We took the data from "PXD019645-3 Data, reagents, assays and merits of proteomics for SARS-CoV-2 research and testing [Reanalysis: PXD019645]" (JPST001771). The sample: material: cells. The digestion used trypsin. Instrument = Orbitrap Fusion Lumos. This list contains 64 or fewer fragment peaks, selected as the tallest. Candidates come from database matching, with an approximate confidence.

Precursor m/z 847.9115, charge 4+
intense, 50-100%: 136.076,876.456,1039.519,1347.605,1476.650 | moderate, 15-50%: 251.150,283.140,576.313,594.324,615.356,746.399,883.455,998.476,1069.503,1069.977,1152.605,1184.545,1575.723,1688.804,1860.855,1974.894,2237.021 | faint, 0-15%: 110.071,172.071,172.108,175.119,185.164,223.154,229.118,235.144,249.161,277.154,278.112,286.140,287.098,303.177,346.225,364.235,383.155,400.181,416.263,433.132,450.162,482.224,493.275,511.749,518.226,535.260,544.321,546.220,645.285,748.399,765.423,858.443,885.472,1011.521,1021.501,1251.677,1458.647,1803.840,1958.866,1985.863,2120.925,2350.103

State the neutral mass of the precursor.
Computed: 3387.617 Da. Method: (m/z − 1.00728) × 4.

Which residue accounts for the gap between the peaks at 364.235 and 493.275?
The gap equals 129.040 and corresponds to glutamate (E), which has a residue mass of 129.043.

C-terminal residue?
The residue is arginine (R).

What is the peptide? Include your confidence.
HLLETPGQYLVYNGDLVEYDADHMAQLQR (0.99)

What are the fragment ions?
imm. H 110.071 | imm. Y 136.076 | internal NG 172.071 | y1+ 175.119 | a2+ 223.154 | internal DL 229.118 | internal YL-CO 249.161 | b2+ 251.150 | internal YL 277.154 | internal YN 278.112 | internal PGQ 283.140 | internal GDL 286.140 | internal NGD 287.098 | y2+ 303.177 | b3-H2O+ 346.225 | b3+ 364.235 | internal NGDL 400.181 | y3+ 416.263 | internal YNGD 450.162 | b4+ 493.275 | b9-NH3++ 511.749 | y9++ 535.260 | y4+ 544.321 | b5-H2O+ 576.313 | b5+ 594.324 | y5+ 615.356 | y6+ 746.399 | b7+ 748.399 | b8-H2O+ 858.443 | b8+ 876.456 | y7+ 883.455 | y8+ 998.476 | a9+ 1011.521 | b18++ 1021.501 | b9+ 1039.519 | b10+ 1152.605 | y10+ 1184.545 | b11+ 1251.677 | y11+ 1347.605 | y12-H2O+ 1458.647 | y12+ 1476.650 | y13+ 1575.723 | y14+ 1688.804 | y15+ 1803.840 | y16+ 1860.855 | y17+ 1974.894 | y18-NH3+ 2120.925 | y19+ 2237.021 | y20+ 2350.103